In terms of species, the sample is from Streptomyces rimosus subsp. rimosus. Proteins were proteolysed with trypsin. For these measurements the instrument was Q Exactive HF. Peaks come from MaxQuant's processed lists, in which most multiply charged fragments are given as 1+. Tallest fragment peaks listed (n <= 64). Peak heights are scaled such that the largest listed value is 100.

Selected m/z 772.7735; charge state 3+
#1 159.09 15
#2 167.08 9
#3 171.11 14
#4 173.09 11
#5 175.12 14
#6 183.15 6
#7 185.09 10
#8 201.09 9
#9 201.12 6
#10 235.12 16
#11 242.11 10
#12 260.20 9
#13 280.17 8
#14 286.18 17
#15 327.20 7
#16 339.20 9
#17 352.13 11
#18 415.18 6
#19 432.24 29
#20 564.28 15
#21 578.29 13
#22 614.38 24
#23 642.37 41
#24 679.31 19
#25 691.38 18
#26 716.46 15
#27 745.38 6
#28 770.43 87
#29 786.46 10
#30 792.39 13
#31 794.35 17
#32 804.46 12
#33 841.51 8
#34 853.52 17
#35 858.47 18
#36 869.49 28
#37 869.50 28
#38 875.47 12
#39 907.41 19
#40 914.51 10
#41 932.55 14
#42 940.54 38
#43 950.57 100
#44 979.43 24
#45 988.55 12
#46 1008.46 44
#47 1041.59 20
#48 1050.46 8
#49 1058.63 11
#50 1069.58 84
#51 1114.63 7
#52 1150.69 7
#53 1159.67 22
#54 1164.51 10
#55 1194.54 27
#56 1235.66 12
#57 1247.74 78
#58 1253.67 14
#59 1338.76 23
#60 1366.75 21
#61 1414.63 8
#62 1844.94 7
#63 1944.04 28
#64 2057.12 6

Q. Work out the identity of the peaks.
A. 260.20: y2 +LK, 716.46: y6, 853.52: y7 +H, 950.57: y8 +P, 1150.69: y10 +SL, 1247.74: y11 +P, 432.24: b3 +RFQ, 642.37: b5 +PI, 770.43: b6 +Q, 869.50: b7 +V, 940.54: b8 +A, 1069.58: b9 +E, 1253.67: b11 +PS, 1366.75: b12 +L, 1944.04: b17, 2057.12: b18 +I, 932.55: y8-H2O, 1235.66: b11-H2O, 614.38: a5, 841.51: a7, 1041.59: a9, 1338.76: a12, 167.08: internal PS-H2O, 171.11: internal VA, 173.09: internal AE-CO, 185.09: internal PS, 201.09: internal AE, 201.12: internal SL, 235.12: internal PH, 339.20: internal QPI, 578.29: internal PHTIE, 691.38: internal PHTIEI

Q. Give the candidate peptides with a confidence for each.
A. RFQPIQVAEPSLPHTIEILK (high)

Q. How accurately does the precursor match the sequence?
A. Calculated m/z 772.7740 implies an error of -0.6 ppm.

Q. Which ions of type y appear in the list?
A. y2, y6, y7, y8, y10 and y11.

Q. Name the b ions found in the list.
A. b3, b5, b6, b7, b8, b9, b11, b12, b17 and b18.

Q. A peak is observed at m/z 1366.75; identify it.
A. The signal at m/z 1366.75 corresponds to b12, namely the first 12 residues (RFQPIQVAEPSL), charge 1+.